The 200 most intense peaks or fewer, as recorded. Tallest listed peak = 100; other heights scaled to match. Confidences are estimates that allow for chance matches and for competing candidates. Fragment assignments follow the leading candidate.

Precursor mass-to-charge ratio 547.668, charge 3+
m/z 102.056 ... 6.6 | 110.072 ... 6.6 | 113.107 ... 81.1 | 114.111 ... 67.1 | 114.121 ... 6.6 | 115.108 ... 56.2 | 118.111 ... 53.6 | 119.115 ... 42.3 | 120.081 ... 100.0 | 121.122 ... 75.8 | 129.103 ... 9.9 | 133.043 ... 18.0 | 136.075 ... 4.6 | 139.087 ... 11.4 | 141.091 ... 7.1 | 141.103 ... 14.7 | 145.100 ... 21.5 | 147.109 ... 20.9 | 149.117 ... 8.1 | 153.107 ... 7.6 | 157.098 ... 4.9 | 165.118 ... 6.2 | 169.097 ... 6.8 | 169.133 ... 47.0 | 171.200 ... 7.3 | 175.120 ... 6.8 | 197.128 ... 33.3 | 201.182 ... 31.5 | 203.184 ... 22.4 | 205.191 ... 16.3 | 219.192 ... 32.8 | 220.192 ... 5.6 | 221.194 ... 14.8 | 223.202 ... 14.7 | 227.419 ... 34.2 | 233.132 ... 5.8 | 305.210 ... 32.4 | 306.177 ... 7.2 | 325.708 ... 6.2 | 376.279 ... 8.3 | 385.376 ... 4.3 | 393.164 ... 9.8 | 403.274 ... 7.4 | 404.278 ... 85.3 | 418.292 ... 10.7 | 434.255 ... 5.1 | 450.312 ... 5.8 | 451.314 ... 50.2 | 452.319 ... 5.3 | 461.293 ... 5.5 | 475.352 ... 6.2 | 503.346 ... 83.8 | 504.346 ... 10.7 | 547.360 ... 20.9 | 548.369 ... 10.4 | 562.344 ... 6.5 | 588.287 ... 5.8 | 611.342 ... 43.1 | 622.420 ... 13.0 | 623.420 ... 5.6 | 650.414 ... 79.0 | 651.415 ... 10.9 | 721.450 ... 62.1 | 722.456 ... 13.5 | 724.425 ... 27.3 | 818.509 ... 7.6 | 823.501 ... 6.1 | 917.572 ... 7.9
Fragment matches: tag reporter (113.107), tag reporter (114.111), tag reporter (114.121), tag reporter (115.108), tag reporter (118.111), tag reporter (119.115), tag reporter (121.122), imm C(cam) (133.043), internal AP-28 (141.103), internal AP (169.097), internal PV-28 (169.133), internal PV (197.128), whole tag (305.210), y2^2+ (306.177), a1 (376.279), b1 (404.278), y1 (451.314), y1 isotope (452.319), a2 (475.352), b2 (503.346), b2 isotope (504.346), y2 (611.342), a3 (622.420), a3 isotope (623.420), b3 (650.414), b3 isotope (651.415), b4 (721.450), b4 isotope (722.456), y3 (724.425), b5 (818.509), y4 (823.501), b6 (917.572)
Call: (+304.21)-VVFAPVIC(+57.02)K(+304.21) (very strong, 99%)
PTMs: an iTRAQ 8-plex tag on the N-terminus, carbamidomethylation on C8 and an iTRAQ 8-plex tag on K9
Chemical formula: C63[13C]14H129N17[15N]2O17S
Theoretical neutral mass: 1639.9945 Da
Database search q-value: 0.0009
Protein: Latent-transforming growth factor beta-binding protein 3 (LTBP3, A0A452FUD2)
Measured neutral mass: 1639.982 Da
Stretches of unproven order: none

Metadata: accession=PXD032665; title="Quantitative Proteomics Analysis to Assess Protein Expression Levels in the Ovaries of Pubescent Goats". Sample origin: Capra hircus. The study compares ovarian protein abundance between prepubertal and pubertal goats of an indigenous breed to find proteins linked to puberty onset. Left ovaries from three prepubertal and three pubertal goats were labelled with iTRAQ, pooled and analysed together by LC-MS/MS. enzyme=trypsin. Run on Q Exactive HF.